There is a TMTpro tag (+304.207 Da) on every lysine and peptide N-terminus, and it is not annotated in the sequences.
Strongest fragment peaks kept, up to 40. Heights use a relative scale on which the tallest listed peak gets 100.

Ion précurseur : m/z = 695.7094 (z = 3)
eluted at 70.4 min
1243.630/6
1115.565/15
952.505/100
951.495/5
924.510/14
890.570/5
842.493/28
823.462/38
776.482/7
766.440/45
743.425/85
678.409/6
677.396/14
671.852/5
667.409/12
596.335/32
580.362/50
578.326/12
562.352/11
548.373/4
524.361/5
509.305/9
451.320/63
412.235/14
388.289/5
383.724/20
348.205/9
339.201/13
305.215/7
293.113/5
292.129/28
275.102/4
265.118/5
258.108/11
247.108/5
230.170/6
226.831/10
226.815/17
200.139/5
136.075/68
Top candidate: GFSVAGEYQVYEK
Match probability: 99%
Not ruled out: none
Modifications: only the fixed ones
Formula: C84[13C]14H147N17[15N]4O28
Explained intensity: 81%
Cleavages seen: 10 of 12
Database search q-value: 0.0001
Protein: Uncharacterized protein (Bd2525, Q6MK85)
Position in protein: 250-262
Organism: Bdellovibrio bacteriovorus
Order taken from the database: G1-F2, V4-A5
Assigned peaks: immonium Y (136.075), int(AGE) (258.108), int(EY-CO) (265.118), int(EY-H2O) (275.102), int(YQ) (292.129), int(EY) (293.113), cleaved tag (305.215), y1 (451.320), b2 (509.305), y2-H2O (562.352), b3-H2O (578.326), y2 (580.362), b3 (596.335), b4-H2O (677.396), y3 (743.425), b5 (766.440), b6 (823.462), y4 (842.493), a7 (924.510), b7 (952.505), b8 (1115.565), b9 (1243.630)

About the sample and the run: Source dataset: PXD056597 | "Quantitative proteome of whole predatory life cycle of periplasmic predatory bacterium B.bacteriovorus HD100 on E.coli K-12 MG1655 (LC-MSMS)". The sample material stems from Bdellovibrio bacteriovorus HD100. Sample details: strain: HD100 and K-12 MG1655; material: cell pellet; genotype: wild type; medium: Ca/HEPES buffer. The peptides come from proteins digested with trypsin. Spectra from Orbitrap Fusion Lumos.